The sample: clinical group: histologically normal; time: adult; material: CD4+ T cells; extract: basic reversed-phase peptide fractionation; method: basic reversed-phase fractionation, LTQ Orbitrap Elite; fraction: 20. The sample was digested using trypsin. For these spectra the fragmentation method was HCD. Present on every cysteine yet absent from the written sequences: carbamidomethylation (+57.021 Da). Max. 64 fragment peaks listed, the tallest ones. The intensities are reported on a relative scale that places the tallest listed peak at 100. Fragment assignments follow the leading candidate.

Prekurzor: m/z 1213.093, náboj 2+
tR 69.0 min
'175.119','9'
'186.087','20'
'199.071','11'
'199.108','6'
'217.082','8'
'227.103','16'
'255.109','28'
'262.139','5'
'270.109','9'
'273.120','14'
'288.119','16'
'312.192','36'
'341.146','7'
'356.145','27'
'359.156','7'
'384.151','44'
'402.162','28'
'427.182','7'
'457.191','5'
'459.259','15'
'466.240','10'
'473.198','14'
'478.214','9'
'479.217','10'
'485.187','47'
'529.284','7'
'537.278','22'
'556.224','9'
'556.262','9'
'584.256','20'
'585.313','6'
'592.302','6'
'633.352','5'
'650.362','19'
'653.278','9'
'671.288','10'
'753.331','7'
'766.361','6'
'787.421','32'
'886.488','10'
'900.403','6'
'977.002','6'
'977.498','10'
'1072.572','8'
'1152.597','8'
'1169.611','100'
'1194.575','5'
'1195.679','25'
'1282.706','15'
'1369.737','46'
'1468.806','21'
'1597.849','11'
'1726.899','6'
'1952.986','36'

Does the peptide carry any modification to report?
Yes. To be listed: carbamylation on the N-terminus.

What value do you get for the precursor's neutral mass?
Result 2424.171 Da; calc: (m/z − 1.00728) × 2.

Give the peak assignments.
* 175.119 = y1 +R
* 466.240 = y3 +YQ
* 537.278 = y4 +A
* 650.362 = y5 +L
* 787.421 = y6 +H
* 886.488 = y7 +V
* 1072.572 = y8 +W
* 1169.611 = y9 +P
* 1282.706 = y10 +L
* 1369.737 = y11 +S
* 1468.806 = y12 +V
* 1597.849 = y13 +E
* 1726.899 = y14 +E
* 1952.986 = y16 +PE
* 977.002 = y16^2
* 186.087 = b2 +[+43.0058]-AA
* 273.120 = b3 +S
* 402.162 = b4 +E
* 473.198 = b5 +A
* 1152.597 = y9-NH3
* 255.109 = b3-H2O
* 384.151 = b4-H2O
* 199.071 = int. SE-H2O
* 199.108 = int. PE-CO
* 217.082 = int. SE
* 227.103 = int. PE
* 270.109 = int. ASE-H2O
* 288.119 = int. ASE
* 356.145 = int. PEE
* 359.156 = int. ASEA
* 427.182 = int. EAPE
* 485.187 = int. PEEE
* 584.256 = int. PEEEV
* 633.352 = int. PWVHL
* 671.288 = int. PEEEVS
* 977.498 = y16^2+i

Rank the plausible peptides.
[+43.0058]-AASEAPEEEVSLPWVHLAYQR
Probability correct: 99%